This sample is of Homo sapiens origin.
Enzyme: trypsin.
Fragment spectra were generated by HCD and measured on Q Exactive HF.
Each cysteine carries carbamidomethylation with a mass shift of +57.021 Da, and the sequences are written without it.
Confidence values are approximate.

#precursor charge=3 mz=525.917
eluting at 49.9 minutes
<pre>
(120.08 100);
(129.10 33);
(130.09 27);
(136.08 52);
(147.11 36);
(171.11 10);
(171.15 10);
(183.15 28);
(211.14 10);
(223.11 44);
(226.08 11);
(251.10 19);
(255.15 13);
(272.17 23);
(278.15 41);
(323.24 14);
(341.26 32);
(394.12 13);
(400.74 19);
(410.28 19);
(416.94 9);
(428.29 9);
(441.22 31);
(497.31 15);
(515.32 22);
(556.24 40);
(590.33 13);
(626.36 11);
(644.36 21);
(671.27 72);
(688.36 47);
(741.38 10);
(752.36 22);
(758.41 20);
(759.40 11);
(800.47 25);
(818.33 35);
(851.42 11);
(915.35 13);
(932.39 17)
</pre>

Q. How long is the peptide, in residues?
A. The peptide has 13 residues.

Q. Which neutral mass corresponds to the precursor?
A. Take the m/z, subtract 1.00728, multiply what remains by 3, and you get 1574.729 Da.

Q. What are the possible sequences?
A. KLVSSENFDDYMK
Chance of being right: 99%
Alternative assignments: none in contention

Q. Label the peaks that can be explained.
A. 147.11 y1; 278.15 y2; 441.22 y3; 556.24 y4; 671.27 y5; 818.33 y6; 932.39 y7; 341.26 b3; 428.29 b4; 515.32 b5; 644.36 b6; 758.41 b7; 129.10 y1-H2O; 130.09 y1-NH3; 915.35 y7-NH3; 323.24 b3-H2O; 410.28 b4-H2O; 497.31 b5-H2O; 626.36 b6-H2O; 741.38 b7-NH3; 394.12 int DDY; 120.08 immonium F; 136.08 immonium Y

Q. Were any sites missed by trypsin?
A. Yes, 1: after K1.

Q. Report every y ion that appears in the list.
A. y1, y2, y3, y4, y5, y6 and y7.

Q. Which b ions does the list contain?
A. b3, b4, b5, b6 and b7.

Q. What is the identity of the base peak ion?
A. The ion immonium F accounts for m/z 120.08: the immonium ion of phenylalanine.